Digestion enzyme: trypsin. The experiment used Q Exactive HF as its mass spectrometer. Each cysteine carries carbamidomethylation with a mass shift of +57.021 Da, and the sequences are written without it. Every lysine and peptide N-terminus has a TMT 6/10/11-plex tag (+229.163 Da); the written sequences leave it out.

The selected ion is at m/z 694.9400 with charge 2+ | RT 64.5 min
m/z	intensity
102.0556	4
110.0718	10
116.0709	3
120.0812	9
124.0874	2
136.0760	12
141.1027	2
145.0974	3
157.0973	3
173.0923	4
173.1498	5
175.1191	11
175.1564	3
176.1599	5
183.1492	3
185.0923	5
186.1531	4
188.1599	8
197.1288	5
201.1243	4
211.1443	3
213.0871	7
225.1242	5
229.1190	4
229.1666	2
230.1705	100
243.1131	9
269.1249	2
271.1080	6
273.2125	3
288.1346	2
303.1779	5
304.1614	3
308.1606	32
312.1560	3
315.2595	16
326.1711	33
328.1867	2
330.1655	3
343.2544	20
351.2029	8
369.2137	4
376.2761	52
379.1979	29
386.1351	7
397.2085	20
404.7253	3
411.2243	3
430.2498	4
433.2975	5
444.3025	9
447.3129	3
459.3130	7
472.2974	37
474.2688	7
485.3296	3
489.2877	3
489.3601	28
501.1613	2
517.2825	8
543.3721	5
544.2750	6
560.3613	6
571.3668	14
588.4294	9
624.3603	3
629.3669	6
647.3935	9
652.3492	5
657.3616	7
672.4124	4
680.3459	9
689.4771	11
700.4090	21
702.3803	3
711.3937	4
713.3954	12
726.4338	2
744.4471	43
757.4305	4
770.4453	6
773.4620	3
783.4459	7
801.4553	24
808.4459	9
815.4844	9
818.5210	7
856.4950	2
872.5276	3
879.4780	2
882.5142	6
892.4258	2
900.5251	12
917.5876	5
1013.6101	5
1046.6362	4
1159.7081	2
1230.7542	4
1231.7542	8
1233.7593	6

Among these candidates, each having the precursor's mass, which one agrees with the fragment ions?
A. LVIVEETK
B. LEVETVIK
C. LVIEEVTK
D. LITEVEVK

Answer: B, LEVETVIK. Looking at matched b and y ions, we get 4 for A, 14 for B, 4 for C and 4 for D.

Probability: 90%
Peak annotations: 376.2761 [y1] | 489.3601 [y2] | 588.4294 [y3] | 689.4771 [y4] | 818.5210 [y5] | 917.5876 [y6] | 1046.6362 [y7] | 343.2544 [b1] | 472.2974 [b2] | 571.3668 [b3] | 700.4090 [b4] | 801.4553 [b5] | 900.5251 [b6] | 1013.6101 [b7] | 783.4459 [b5-H2O] | 882.5142 [b6-H2O] | 315.2595 [a1] | 444.3025 [a2] | 543.3721 [a3] | 672.4124 [a4] | 773.4620 [a5] | 872.5276 [a6] | 312.1560 [int. VET-H2O] | 330.1655 [int. VET] | 102.0556 [immonium E] | 230.1705 [whole tag]